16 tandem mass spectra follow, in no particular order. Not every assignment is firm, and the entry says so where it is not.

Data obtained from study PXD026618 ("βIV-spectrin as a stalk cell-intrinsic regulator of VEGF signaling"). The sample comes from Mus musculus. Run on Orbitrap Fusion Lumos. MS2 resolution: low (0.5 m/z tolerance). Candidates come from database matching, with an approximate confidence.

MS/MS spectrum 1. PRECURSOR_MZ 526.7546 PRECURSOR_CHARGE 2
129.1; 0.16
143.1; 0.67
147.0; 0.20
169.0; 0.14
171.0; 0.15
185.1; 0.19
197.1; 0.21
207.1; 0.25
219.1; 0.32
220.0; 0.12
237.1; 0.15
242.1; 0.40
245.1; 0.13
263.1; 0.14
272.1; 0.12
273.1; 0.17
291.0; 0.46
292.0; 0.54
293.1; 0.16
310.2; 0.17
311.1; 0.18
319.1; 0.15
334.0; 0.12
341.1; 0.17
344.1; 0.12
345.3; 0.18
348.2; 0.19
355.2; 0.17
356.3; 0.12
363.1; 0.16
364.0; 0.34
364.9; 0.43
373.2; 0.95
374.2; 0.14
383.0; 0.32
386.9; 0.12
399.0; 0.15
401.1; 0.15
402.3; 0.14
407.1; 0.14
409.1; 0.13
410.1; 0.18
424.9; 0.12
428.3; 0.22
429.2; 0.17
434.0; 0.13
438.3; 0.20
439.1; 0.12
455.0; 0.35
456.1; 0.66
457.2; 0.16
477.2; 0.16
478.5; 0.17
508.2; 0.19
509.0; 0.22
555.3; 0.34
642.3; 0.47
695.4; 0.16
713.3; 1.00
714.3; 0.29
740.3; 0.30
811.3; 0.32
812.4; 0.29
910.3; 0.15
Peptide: AAVASVT(ph)PEK
Estimated probability: 85%
Alternatives: AAVAS(ph)VTPEK [15%]
The peaks do not settle the modification site.
Modified residues: phosphorylation on T7; Formula: C42H74N11O18P; Monoisotopic mass: 1051.4951 Da; Error: -0.4 ppm; Share of listed intensity explained: 39%; Bond coverage: 5 of 9; Protein's organism: Mus musculus; Stretches of unproven order: S5-T7, P8-E9
Annotation, assuming the first:
129.1 → y1-H2O
143.1 → b2
147.0 → y1
242.1 → b3
355.2 → y3-H2O
373.2 → y3
374.2 → y3 iso1
456.1 → y4-H3PO4 or y8++
555.3 → y5-H3PO4
642.3 → y6-H3PO4
713.3 → y7-H3PO4
714.3 → y7-H3PO4 iso1
740.3 → y6
811.3 → y7
910.3 → y8

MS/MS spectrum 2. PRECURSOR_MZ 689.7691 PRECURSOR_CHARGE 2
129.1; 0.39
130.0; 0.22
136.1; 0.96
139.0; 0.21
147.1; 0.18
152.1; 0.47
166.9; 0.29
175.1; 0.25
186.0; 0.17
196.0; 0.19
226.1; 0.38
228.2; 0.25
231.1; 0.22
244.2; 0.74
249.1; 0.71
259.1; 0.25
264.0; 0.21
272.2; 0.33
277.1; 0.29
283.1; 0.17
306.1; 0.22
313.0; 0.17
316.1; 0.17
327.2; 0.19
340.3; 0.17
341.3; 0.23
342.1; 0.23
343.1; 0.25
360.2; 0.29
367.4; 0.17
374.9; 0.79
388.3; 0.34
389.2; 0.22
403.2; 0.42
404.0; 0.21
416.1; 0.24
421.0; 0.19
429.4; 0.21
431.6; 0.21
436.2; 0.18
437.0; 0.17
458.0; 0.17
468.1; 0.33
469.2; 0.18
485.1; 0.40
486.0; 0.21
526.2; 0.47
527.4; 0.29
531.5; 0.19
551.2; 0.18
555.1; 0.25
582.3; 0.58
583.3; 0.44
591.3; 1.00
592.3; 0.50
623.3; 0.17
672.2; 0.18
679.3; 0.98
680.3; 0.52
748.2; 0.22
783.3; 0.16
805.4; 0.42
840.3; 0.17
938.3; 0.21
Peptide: EFTGS(ph)PPPSAT(ph)K
Estimated probability: 45%
Alternatives: EFT(ph)GSPPPSAT(ph)K [30%]; EFTGS(ph)PPPS(ph)ATK [10%]; EFT(ph)GSPPPS(ph)ATK [10%]
The peaks do not settle the modification site.
Protein's organism: Mus musculus
Annotation, assuming the first:
129.1 → y1-H2O
147.1 → y1
249.1 → a2
259.1 → b2-H2O
277.1 → b2
360.2 → b3-H2O
388.3 → y4-H3PO4
485.1 → y5-H3PO4
582.3 → y6-H3PO4
679.3 → y7-H3PO4

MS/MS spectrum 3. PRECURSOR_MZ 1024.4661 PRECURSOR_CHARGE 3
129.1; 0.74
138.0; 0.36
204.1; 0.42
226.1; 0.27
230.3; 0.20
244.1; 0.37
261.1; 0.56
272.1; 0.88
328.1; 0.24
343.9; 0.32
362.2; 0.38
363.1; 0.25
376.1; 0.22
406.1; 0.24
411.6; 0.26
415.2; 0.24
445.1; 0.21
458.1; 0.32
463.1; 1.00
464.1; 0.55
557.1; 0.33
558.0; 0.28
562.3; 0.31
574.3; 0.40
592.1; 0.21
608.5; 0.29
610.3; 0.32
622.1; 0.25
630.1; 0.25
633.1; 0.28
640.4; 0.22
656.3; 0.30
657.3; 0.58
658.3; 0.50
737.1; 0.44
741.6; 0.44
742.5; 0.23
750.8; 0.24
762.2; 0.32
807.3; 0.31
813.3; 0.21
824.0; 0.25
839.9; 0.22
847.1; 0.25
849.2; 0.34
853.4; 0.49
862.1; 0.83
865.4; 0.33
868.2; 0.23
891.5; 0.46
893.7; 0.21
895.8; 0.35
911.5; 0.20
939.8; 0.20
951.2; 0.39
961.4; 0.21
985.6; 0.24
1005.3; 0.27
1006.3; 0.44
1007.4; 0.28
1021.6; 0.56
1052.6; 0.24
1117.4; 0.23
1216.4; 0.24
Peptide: KDSENT(ph)PVKGGTVADLDEQDEEAVTTGGK with an M+1 precursor
Estimated probability: 90%
Modified residues: phosphorylation on T6; Formula: C122H201N34O56P; Monoisotopic mass: 3069.3663 Da; Share of listed intensity explained: 41%; Bond coverage: 14 of 28; Protein's organism: Mus musculus; Stretches of unproven order: K1-D2, S3-N5, T6-V8, K9-G11, T12-L16, D17-Q19, G28-K29
Annotation:
129.1 → y1-H2O
204.1 → y2
226.1 → b2-H2O
244.1 → b2
261.1 → y3
362.2 → y4
445.1 → y5-H2O
463.1 → y5
562.3 → y6
574.3 → b5
633.1 → y7
657.3 → b6-H3PO4
741.6 → b15-H3PO4++
762.2 → y8
847.1 → b16++
853.4 → b8-H3PO4
891.5 → y9
939.8 → y18++
951.2 → b8
1006.3 → y10
1007.4 → y10 iso1
1117.4 → y11-NH3

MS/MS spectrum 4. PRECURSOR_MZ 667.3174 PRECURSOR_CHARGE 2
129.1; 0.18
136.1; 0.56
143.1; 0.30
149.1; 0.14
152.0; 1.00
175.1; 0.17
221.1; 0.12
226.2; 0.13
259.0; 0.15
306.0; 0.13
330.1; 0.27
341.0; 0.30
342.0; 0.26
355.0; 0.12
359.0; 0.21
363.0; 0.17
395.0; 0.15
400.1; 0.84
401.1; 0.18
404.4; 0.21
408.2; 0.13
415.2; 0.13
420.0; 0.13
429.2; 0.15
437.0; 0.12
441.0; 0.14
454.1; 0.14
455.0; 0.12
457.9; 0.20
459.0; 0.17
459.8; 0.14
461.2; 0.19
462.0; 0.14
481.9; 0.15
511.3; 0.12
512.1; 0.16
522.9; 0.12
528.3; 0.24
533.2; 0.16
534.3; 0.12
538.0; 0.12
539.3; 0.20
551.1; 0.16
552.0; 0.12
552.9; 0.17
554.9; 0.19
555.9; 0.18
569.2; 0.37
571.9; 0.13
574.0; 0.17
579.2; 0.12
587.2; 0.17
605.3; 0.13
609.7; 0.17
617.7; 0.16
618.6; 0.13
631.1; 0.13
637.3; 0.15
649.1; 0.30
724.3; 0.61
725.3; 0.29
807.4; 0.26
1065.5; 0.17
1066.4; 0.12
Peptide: AVSGNT(ph)PVQPQR
Estimated probability: 98%
Modified residues: phosphorylation on T6; Formula: C52H89N18O21P; Monoisotopic mass: 1332.6187 Da; Error: +1.1 ppm; Share of listed intensity explained: 26%; Bond coverage: 5 of 11; Protein's organism: Mus musculus; Stretches of unproven order: A1-N5, P7-V8, P10-Q11
Annotation:
143.1 → a2
175.1 → y1
400.1 → y3
429.2 → b5
511.3 → y4-NH3
512.1 → b6-H3PO4
528.3 → y4
724.3 → y6
725.3 → y6 iso1
807.4 → y7-H3PO4
1065.5 → y10-H3PO4
1066.4 → y10-H3PO4 iso1

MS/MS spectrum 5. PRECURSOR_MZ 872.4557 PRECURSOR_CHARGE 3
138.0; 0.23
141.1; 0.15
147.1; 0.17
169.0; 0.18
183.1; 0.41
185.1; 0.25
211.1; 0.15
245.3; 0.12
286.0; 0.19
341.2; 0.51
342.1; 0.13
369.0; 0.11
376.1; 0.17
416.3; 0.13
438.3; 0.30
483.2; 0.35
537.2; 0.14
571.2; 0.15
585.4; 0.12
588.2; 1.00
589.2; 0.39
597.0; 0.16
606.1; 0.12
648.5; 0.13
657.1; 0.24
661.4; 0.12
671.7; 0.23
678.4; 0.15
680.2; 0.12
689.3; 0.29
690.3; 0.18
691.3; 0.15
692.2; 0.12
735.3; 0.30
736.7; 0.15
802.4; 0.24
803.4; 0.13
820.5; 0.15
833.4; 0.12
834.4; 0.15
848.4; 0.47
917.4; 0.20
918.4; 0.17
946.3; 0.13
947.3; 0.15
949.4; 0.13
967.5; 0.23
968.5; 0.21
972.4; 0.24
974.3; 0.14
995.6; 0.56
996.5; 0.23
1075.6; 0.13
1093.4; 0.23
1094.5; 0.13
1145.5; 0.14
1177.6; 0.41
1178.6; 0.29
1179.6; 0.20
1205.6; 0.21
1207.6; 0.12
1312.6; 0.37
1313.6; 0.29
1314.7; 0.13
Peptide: ERPIS(ph)LGIFPLPAGDGLLTPDTQK
Estimated probability: 99%
Modified residues: phosphorylation on S5; Formula: C115H188N29O38P; Monoisotopic mass: 2614.3408 Da; Error: +1.7 ppm; Share of listed intensity explained: 43%; Bond coverage: 12 of 23; Protein's organism: Mus musculus; Stretches of unproven order: E1-R2, P3-G7, P10-L11, P12-D15, G16-L17, P20-D21
Annotation:
138.0 → y2++
147.1 → y1
286.0 → b2
376.1 → y3
588.2 → y5
589.2 → y5 iso1
689.3 → y6
735.3 → b7-H3PO4
802.4 → y7
803.4 → y7 iso1
833.4 → b7
848.4 → b8-H3PO4
946.3 → b8
972.4 → y9
995.6 → b9-H3PO4
996.5 → b9-H3PO4 iso1
1093.4 → b9
1094.5 → b9 iso1
1205.6 → b11-H3PO4
1312.6 → y13
1313.6 → y13 iso1

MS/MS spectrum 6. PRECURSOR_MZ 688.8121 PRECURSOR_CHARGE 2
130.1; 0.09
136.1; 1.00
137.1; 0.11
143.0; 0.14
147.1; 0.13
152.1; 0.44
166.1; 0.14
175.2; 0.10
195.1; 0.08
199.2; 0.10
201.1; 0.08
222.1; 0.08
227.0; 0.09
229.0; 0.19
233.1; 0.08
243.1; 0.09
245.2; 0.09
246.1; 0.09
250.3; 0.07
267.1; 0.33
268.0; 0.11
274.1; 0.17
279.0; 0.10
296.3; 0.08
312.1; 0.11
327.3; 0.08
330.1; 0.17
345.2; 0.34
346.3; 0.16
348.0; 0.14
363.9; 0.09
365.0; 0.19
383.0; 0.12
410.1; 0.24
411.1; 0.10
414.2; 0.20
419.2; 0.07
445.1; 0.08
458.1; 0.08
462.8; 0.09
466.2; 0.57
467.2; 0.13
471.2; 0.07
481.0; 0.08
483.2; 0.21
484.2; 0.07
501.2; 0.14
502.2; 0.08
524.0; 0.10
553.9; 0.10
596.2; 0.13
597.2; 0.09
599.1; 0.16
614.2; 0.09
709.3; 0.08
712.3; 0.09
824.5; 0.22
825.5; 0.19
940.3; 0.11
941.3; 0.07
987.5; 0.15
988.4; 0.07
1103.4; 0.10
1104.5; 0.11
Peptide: AAMYDIISS(ph)PTK
Estimated probability: 90%
Alternatives: AAMYDIIS(ph)SPTK [10%]
The peaks do not settle the modification site.
Modified residues: phosphorylation on S9; Formula: C57H94N13O22PS; Monoisotopic mass: 1375.6095 Da; Error: +0.1 ppm; Share of listed intensity explained: 30%; Bond coverage: 7 of 11; Protein's organism: Mus musculus; Stretches of unproven order: D5-I6, S8-S9, P10-T11
Annotation, assuming the first:
130.1 → y1-NH3
136.1 → imm Y
143.0 → b2
147.1 → y1
274.1 → b3
345.2 → y3
414.2 → y4-H3PO4
419.2 → b4-H2O
471.2 → y8++
501.2 → y5-H3PO4
599.1 → y5
614.2 → y6-H3PO4
712.3 → y6
1103.4 → y9

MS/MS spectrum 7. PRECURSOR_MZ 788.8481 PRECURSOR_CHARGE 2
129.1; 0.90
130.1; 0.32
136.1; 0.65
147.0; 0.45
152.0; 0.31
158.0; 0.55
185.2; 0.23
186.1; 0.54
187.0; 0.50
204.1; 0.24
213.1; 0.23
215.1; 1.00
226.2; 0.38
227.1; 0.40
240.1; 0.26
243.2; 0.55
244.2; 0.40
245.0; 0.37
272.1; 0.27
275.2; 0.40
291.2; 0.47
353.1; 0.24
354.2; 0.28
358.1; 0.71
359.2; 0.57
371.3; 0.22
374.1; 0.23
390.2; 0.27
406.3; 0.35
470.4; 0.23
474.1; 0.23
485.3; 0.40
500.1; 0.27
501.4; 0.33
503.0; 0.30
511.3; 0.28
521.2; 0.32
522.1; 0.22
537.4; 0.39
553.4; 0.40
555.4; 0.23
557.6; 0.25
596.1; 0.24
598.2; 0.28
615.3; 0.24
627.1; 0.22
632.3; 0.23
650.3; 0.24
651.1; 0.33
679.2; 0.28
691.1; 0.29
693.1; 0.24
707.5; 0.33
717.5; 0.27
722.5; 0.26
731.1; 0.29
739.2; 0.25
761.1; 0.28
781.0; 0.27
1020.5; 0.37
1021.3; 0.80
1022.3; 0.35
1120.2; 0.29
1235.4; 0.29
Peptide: NASTS(ph)FQELEDKK
Estimated probability: 60%
Alternatives: NAS(ph)TSFQELEDKK [30%]; NAST(ph)SFQELEDKK [5%]
The peaks do not settle the modification site.
Protein's organism: Mus musculus
Annotation, assuming the first:
129.1 → y1-H2O
147.0 → y1
158.0 → a2
186.1 → b2
275.2 → y2
374.1 → b4
390.2 → y3
553.4 → y9-H3PO4++
615.3 → y5-NH3
632.3 → y5

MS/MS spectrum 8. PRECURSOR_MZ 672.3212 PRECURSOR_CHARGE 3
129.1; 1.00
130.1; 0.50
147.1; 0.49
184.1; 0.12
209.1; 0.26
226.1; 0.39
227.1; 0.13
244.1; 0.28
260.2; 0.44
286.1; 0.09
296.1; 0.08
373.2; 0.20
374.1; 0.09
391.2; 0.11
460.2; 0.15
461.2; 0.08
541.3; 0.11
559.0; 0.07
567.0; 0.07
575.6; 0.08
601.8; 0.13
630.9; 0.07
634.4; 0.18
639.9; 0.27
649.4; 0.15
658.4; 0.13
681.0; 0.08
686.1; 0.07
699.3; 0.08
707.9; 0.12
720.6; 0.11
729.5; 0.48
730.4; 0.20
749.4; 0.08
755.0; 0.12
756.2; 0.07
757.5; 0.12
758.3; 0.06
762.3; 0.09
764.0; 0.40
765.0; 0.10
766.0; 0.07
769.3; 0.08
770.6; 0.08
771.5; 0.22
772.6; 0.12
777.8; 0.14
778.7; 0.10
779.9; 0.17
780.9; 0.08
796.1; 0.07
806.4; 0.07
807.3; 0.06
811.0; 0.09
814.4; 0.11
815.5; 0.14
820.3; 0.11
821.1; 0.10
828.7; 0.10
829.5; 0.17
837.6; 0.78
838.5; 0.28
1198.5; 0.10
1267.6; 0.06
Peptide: DKFS(ph)PTQDRPESSTVLK
Estimated probability: 85%
Alternatives: DKFSPT(ph)QDRPESSTVLK [10%]
The peaks do not settle the modification site.
Modified residues: phosphorylation on S4; Formula: C83H136N23O33P; Monoisotopic mass: 2013.9409 Da; Error: +0.5 ppm; Share of listed intensity explained: 55%; Bond coverage: 6 of 16; Protein's organism: Mus musculus; Stretches of unproven order: D1-K2, S4-P5, T6-E11, S12-V15
Annotation, assuming the first:
129.1 → y1-H2O
147.1 → y1
226.1 → b2-H2O
244.1 → b2
260.2 → y2
373.2 → b3-H2O
391.2 → b3
460.2 → y4 or b4-H3PO4
634.4 → y6
639.9 → parent-H3PO4+++
658.4 → b6-H3PO4
681.0 → y12++
686.1 → b12-H3PO4++
720.6 → y13-H2O++
729.5 → y13++ or b13-H3PO4++
764.0 → y14-H3PO4++
769.3 → b13-H2O++
779.9 → b14-H3PO4++
820.3 → b14-NH3++ or b14-H2O++
829.5 → b15-H3PO4++
837.6 → y15-H3PO4++

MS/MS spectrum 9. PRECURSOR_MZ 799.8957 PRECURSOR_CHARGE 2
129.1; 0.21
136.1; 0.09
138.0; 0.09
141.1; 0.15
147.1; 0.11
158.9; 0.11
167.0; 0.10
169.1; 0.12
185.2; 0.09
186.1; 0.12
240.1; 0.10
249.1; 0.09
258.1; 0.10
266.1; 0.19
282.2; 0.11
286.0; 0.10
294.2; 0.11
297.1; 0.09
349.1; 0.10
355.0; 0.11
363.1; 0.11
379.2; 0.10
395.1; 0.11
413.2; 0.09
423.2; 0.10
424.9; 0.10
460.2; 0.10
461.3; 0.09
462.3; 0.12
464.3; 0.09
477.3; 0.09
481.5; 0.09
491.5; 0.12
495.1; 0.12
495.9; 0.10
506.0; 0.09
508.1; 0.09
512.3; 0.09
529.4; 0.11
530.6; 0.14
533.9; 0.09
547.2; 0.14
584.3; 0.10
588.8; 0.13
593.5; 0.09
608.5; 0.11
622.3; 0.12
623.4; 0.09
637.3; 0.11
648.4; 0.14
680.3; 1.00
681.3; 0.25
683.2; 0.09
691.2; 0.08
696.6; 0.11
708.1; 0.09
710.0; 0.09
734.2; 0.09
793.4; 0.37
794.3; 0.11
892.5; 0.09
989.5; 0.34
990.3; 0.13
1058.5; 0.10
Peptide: ASVGQS(ph)PVLPSTTFK
Estimated probability: 75%
Alternatives: AS(ph)VGQSPVLPSTTFK [25%]
The peaks do not settle the modification site.
Protein's organism: Mus musculus
Annotation, assuming the first:
147.1 → y1
158.9 → b2
240.1 → b3-H2O
258.1 → b3
294.2 → y2
297.1 → b4-H2O
395.1 → y3
680.3 → y6
681.3 → y6 iso1
793.4 → y7
794.3 → y7 iso1
892.5 → y8
989.5 → y9
990.3 → y9 iso1
1058.5 → y10-H3PO4

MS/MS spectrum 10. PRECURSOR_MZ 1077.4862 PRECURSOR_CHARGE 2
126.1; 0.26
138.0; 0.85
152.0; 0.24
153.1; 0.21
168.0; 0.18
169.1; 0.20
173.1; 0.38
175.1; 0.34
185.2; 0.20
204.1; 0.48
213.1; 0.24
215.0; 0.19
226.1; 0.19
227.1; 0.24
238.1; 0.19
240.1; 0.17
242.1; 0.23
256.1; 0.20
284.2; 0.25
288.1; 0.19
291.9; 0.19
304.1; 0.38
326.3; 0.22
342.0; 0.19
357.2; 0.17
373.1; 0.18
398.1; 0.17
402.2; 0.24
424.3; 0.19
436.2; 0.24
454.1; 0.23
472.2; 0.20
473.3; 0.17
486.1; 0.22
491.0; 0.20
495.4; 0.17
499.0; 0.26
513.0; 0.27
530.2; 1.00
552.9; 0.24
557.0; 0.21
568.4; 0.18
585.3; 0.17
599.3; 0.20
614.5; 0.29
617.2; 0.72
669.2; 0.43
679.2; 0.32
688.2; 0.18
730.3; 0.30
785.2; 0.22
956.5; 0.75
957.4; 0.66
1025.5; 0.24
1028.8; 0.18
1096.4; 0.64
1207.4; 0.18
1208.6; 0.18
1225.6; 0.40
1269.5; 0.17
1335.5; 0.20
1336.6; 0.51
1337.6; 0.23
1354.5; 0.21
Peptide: not identified

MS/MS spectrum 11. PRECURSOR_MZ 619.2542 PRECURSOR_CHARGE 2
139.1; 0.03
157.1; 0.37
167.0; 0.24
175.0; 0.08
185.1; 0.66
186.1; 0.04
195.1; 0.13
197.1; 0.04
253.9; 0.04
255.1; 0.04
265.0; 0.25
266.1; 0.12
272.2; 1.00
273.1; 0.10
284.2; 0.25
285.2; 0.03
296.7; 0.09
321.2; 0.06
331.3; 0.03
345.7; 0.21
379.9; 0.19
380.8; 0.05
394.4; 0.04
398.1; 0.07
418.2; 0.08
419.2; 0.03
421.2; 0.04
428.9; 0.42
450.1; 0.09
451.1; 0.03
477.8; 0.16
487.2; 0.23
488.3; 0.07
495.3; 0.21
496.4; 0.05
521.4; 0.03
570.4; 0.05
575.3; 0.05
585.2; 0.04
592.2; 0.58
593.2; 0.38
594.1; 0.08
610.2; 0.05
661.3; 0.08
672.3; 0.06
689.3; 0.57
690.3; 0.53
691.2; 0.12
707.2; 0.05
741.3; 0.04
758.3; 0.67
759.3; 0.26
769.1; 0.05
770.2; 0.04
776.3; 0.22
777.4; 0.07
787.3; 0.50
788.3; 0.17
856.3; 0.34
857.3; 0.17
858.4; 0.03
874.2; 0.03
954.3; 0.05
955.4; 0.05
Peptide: SPVPS(ph)PPGS(ph)PR
Estimated probability: 98%
Modified residues: phosphorylation on S5 and phosphorylation on S9; Formula: C47H78N14O21P2; Monoisotopic mass: 1236.4941 Da; Error: -0.2 ppm; Share of listed intensity explained: 55%; Bond coverage: 6 of 10; Protein's organism: Mus musculus; Stretches of unproven order: S1-P2, P6-S9
Annotation:
157.1 → a2
167.0 → b2-H2O
175.0 → y1
185.1 → b2
255.1 → y2-NH3
272.2 → y2
284.2 → b3
296.7 → y6-H3PO4++
345.7 → y6++
398.1 → y4-H3PO4
421.2 → y3-H2O
428.9 → y8-H3PO4++
450.1 → b5-H3PO4
451.1 → b5-H3PO4 iso1
477.8 → y8++
495.3 → y5-H3PO4
496.4 → y5-H3PO4 iso1
575.3 → y5-H2O
592.2 → y6-H3PO4
610.2 → parent-H2O++
672.3 → y6-H2O
690.3 → y6
691.2 → y6 iso1
856.3 → y8-H3PO4
857.3 → y7
858.4 → y7 iso1
954.3 → y8
955.4 → y9-H3PO4

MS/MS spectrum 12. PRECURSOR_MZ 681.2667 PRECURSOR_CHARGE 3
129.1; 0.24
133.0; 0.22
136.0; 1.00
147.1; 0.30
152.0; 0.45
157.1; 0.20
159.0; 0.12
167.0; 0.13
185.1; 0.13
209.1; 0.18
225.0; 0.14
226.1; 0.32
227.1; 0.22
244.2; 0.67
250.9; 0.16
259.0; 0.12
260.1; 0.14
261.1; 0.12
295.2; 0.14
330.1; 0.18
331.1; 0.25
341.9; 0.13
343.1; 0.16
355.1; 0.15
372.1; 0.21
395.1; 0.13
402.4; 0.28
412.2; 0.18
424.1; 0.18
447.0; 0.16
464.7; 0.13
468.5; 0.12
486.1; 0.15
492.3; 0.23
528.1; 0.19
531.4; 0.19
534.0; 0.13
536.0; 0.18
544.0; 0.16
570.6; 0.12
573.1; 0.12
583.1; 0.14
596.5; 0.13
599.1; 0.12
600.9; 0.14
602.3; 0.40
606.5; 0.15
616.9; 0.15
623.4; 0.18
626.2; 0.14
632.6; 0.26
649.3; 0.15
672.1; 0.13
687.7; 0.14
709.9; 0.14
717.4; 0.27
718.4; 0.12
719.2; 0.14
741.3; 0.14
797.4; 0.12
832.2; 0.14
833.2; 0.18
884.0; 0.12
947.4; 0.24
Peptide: DQQPS(ph)GSEGEDDDAEAALK
Estimated probability: 55%
Alternatives: DQQPSGS(ph)EGEDDDAEAALK [45%]
The peaks do not settle the modification site.
Protein's organism: Mus musculus
Annotation, assuming the first:
129.1 → y1-H2O
147.1 → y1
226.1 → b2-H2O
244.2 → b2
260.1 → y2
372.1 → b3
402.4 → y4
531.4 → y5
602.3 → y6
717.4 → y7
718.4 → y7 iso1
947.4 → y9

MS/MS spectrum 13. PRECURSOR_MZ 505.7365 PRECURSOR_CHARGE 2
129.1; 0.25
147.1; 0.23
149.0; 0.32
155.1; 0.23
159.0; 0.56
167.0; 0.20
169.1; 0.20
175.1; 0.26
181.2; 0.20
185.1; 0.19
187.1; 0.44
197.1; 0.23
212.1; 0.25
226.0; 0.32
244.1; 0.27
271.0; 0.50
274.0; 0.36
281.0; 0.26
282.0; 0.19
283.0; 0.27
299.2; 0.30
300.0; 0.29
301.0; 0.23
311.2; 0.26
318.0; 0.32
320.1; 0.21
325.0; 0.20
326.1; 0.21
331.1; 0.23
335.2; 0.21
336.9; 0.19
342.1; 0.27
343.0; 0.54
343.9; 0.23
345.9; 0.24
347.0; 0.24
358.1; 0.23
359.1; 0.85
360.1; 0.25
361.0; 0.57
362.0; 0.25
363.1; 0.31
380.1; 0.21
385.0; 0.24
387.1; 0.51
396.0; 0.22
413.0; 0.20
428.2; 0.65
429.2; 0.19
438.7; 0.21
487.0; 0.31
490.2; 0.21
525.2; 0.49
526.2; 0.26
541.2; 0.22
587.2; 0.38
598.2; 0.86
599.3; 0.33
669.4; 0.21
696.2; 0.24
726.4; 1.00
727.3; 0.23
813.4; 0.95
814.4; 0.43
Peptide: VSGAGLS(ph)PSR
Estimated probability: 99%
Modified residues: phosphorylation on S7; Formula: C38H68N13O17P; Monoisotopic mass: 1009.4594 Da; Error: -0.9 ppm; Share of listed intensity explained: 42%; Bond coverage: 6 of 9; Protein's organism: Mus musculus; Stretches of unproven order: V1-S2, L6-S7, P8-S9
Annotation:
159.0 → a2
169.1 → b2-H2O
175.1 → y1
187.1 → b2
226.0 → b3-H2O
244.1 → b3
320.1 → y5++
359.1 → y3
360.1 → y3 iso1
428.2 → y4-H3PO4
429.2 → y4-H3PO4 iso1
541.2 → y5-H3PO4
598.2 → y6-H3PO4
599.3 → y6-H3PO4 iso1
669.4 → y7-H3PO4
696.2 → y6
726.4 → y8-H3PO4
727.3 → y8-H3PO4 iso1
813.4 → y9-H3PO4
814.4 → y9-H3PO4 iso1

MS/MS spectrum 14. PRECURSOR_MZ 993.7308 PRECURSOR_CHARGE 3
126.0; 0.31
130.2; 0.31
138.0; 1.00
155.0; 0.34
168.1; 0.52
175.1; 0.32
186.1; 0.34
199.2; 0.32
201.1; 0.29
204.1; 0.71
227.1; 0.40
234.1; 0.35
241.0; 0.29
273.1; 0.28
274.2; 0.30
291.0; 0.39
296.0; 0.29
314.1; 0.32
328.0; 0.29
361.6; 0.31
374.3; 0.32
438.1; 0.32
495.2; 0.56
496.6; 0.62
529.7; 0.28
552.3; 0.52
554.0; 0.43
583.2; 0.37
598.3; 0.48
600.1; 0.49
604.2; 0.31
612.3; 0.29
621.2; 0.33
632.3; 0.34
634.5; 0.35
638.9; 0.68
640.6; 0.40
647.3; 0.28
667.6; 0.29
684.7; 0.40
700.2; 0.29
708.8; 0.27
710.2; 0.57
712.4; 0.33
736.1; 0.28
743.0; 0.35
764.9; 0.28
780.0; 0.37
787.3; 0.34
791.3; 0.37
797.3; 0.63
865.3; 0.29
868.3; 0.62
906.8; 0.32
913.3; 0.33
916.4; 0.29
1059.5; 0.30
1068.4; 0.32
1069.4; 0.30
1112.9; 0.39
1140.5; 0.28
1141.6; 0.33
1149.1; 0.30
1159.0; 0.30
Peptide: no reliable match

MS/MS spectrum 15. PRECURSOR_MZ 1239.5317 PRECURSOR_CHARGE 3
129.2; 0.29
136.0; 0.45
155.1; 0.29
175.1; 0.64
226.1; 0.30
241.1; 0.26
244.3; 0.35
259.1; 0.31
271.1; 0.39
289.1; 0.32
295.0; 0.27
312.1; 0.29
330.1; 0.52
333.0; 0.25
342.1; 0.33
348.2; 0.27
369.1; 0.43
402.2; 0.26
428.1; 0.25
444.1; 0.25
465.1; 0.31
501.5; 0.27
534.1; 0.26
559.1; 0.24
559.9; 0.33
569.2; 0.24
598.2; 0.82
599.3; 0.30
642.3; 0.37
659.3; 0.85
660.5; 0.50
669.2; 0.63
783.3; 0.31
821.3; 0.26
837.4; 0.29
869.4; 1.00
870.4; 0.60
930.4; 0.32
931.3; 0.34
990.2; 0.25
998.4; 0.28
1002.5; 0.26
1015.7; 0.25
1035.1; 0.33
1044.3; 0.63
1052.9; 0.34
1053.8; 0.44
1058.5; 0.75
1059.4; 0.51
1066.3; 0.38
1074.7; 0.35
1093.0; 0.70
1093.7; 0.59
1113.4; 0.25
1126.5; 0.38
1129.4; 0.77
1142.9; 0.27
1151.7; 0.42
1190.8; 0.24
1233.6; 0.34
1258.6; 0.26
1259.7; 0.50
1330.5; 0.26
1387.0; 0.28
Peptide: not identified

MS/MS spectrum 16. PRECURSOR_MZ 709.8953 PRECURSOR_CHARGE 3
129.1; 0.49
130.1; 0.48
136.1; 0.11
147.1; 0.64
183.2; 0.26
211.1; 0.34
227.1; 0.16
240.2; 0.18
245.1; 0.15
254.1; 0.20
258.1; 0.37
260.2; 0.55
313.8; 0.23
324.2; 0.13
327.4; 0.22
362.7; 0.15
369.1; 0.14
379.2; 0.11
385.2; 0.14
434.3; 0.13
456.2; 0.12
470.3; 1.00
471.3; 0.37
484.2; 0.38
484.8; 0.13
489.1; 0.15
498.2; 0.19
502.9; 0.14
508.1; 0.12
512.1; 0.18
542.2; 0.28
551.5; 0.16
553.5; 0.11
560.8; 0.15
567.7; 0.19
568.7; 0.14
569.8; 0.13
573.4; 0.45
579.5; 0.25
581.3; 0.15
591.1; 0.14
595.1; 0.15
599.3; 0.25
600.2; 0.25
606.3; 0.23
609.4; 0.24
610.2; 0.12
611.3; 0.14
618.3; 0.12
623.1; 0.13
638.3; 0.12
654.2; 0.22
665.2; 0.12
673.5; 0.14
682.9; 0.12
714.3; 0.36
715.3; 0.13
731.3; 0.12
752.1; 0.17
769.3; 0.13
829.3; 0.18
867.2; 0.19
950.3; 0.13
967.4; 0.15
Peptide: KES(ph)ES(ph)EDS(ph)S(ph)DDEPLIK
Estimated probability: 99%
Modified residues: phosphorylation on S3, phosphorylation on S5, phosphorylation on S8 and phosphorylation on S9; Formula: C73H122N18O47P4; Monoisotopic mass: 2126.6660 Da; Error: -0.9 ppm; Share of listed intensity explained: 36%; Bond coverage: 6 of 15; Protein's organism: Mus musculus; Stretches of unproven order: K1-E2, S3-D10, P13-L14
Annotation:
129.1 → y1-H2O
147.1 → y1
258.1 → b2
260.2 → y2
434.3 → b7-H3PO4++
456.2 → b4-H3PO4
470.3 → y4
471.3 → y4 iso1
581.3 → y5-H2O
599.3 → y5
623.1 → b5-H3PO4
714.3 → y6
715.3 → y6 iso1
829.3 → y7 or b13-H3PO4++
867.2 → b7-H3PO4